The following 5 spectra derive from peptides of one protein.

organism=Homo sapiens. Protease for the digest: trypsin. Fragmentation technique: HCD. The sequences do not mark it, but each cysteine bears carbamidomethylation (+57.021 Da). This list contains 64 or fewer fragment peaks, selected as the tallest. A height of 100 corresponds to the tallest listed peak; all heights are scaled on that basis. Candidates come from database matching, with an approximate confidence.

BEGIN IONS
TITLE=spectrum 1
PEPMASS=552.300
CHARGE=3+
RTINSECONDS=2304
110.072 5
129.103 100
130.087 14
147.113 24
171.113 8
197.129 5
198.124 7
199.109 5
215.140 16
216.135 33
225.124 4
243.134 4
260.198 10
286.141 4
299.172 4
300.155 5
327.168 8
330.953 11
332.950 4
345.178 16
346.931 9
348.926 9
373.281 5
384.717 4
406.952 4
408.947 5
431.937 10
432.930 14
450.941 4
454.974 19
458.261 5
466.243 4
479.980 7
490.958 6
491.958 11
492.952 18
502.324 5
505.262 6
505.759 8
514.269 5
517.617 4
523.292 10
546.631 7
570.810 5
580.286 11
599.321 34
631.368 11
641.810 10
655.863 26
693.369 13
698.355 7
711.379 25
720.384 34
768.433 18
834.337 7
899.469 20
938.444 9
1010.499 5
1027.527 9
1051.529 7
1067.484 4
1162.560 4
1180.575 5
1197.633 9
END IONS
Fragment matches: 147.11 is y1, 260.20 is y2, 373.28 is y3, 502.32 is y4, 631.37 is y5, 768.43 is y6, 384.72 is y6++, 899.47 is y7, 1027.53 is y8, 514.27 is y8++, 570.81 is y9++, 1197.63 is y10, 599.32 is y10++, 655.86 is y11++, 720.38 is y12++, 523.29 is y13+++, 216.14 is b2, 345.18 is b3, 458.26 is b4, 641.81 is b11++, 698.36 is b12++, 129.10 is y1-H2O, 130.09 is y1-NH3, 1010.50 is y8-NH3, 505.26 is y8-H2O++, 505.76 is y8-NH3++, 711.38 is y12-H2O++, 198.12 is b2-H2O, 199.11 is b2-NH3, 327.17 is b3-H2O, 546.63 is precursor-NH3+++, 171.11 is IG internal, 215.14 is EI-CO internal, 225.12 is EI-H2O internal, 243.13 is EI internal, 299.17 is GLQ internal, 300.16 is EIG internal, 110.07 is H immonium
Leading candidate: SKEIGLQMHEELLK [near certain, 99%]

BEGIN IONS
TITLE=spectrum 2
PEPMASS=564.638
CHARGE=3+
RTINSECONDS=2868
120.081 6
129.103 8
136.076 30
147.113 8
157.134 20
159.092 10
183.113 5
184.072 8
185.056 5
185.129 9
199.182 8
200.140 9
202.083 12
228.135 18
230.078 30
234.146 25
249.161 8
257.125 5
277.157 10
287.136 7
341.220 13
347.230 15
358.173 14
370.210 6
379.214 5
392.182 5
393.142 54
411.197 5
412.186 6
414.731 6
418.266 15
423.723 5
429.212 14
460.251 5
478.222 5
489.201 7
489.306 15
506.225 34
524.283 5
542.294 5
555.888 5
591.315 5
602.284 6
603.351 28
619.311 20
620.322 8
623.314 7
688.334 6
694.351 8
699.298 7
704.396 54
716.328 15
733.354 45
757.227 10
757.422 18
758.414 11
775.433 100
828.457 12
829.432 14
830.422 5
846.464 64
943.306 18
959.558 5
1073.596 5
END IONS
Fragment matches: 147.11 is y1, 234.15 is y2, 347.23 is y3, 418.27 is y4, 489.31 is y5, 603.35 is y6, 704.40 is y7, 775.43 is y8, 846.46 is y9, 959.56 is y10, 1073.60 is y11, 230.08 is b2, 393.14 is b3, 506.23 is b4, 619.31 is b5, 733.35 is b6, 129.10 is y1-H2O, 757.42 is y8-H2O, 379.21 is y8-H2O++, 828.46 is y9-H2O, 414.73 is y9-H2O++, 489.20 is b4-NH3, 602.28 is b5-NH3, 716.33 is b6-NH3, 202.08 is a2, 591.32 is a5, 157.13 is LA-CO internal, 185.13 is LA internal, 200.14 is LN-CO internal, 228.14 is LN internal, 249.16 is YL-CO internal, 257.13 is NAA internal, 277.16 is YL internal, 287.14 is ATN internal, 341.22 is LLN internal, 358.17 is AATN internal, 370.21 is NLAA internal, 392.18 is DYL internal, 136.08 is Y immonium
Leading candidate: NDYLLNLAATNAAISK [near certain, 99%]

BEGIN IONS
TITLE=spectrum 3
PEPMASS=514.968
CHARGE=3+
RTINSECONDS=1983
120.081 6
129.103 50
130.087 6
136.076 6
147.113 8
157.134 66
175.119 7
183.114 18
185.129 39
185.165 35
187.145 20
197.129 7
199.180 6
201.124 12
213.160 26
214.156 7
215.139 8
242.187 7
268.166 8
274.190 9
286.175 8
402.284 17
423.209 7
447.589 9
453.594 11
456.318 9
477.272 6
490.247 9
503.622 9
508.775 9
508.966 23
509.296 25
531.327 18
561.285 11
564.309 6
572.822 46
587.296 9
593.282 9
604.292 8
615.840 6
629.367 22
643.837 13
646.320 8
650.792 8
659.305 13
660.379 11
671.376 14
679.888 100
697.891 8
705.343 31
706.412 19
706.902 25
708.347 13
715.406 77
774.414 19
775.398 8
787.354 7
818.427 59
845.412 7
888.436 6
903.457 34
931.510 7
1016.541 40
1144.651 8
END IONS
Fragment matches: 147.11 is y1, 402.28 is y3, 531.33 is y4, 774.41 is y6, 903.46 is y7, 1016.54 is y8, 508.78 is y8++, 572.82 is y9++, 629.37 is y10++, 679.89 is y11++, 453.59 is y11+++, 715.41 is y12++, 477.27 is y12+++, 185.13 is b2, 286.18 is b3, 129.10 is y1-H2O, 130.09 is y1-NH3, 564.31 is y9-NH3++, 671.38 is y11-NH3++, 268.17 is b3-H2O, 157.13 is a2, 508.97 is precursor-H2O+++, 509.30 is precursor-NH3+++, 187.15 is TL-CO internal, 197.13 is TL-H2O internal, 215.14 is TL internal, 242.19 is LK internal, 456.32 is TLKI internal
Leading candidate: LATLKIENEEVRK [near certain, 99%]

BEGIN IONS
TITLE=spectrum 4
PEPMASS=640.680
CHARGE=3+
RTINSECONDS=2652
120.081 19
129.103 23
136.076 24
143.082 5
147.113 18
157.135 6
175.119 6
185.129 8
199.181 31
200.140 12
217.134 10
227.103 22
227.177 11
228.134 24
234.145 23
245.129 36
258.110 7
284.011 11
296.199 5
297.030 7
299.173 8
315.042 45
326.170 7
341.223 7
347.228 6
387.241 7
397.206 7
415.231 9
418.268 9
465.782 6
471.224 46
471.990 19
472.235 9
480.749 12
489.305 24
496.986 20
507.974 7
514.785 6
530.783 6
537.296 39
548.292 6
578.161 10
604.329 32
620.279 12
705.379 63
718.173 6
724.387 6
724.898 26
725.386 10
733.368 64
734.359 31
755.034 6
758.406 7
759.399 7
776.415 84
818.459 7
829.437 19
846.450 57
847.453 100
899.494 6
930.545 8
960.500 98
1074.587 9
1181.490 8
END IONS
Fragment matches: 147.11 is y1, 234.15 is y2, 347.23 is y3, 418.27 is y4, 489.31 is y5, 604.33 is y6, 705.38 is y7, 776.42 is y8, 847.45 is y9, 1074.59 is y11, 620.28 is b5, 733.37 is b6, 846.45 is b7, 960.50 is b8, 480.75 is b8++, 537.30 is b9++, 129.10 is y1-H2O, 758.41 is y8-H2O, 759.40 is y8-NH3, 415.23 is y9-H2O++, 472.24 is b8-NH3++, 818.46 is a7, 143.08 is AA internal, 157.14 is LA-CO internal, 185.13 is LA internal, 199.18 is LL-CO internal, 200.14 is LN-CO internal, 227.18 is LL internal, 228.13 is LN internal, 258.11 is N[+0.9840]AA internal, 299.17 is NLA internal, 136.08 is Y immonium
Leading candidate: ARNDYLLNLAATN[+0.9840]AAISK [near certain, 99%]

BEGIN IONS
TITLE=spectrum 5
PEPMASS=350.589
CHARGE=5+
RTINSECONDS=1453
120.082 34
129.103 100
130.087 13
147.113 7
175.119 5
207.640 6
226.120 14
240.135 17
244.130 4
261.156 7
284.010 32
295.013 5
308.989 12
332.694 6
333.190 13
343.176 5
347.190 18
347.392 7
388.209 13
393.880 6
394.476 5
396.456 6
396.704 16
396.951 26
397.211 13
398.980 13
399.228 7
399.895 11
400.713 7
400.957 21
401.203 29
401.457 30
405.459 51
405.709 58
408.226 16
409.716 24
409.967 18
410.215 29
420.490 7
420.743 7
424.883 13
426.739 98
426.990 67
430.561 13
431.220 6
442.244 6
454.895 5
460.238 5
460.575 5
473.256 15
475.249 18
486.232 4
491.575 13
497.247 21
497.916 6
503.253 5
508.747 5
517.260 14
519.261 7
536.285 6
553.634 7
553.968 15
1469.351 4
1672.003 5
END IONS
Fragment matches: 147.11 is y1, 261.16 is y2, 408.23 is y3, 536.29 is y4, 332.69 is y5++, 397.21 is y6++, 460.24 is y11+++, 503.25 is y12+++, 129.10 is y1-H2O, 130.09 is y1-NH3, 244.13 is y2-NH3, 519.26 is y4-NH3, 388.21 is y6-H2O++, 120.08 is F immonium, 460.58 is y11+++ isotope
Leading candidate: LKEAEKQEEKQFNK [near certain, 99%]

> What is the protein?
SLIT-ROBO Rho GTPase-activating protein 3 (SRGAP3, O43295).

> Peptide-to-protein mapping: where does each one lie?
SKEIGLQMHEELLK (142-155), LKEAEKQEEKQFNK (181-194), ARNDYLLNLAATNAAISK (239-256), NDYLLNLAATNAAISK (241-256), LATLKIENEEVRK (366-378).

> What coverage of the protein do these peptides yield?
The coverage comes to 59 of 1099 residues, or 5%.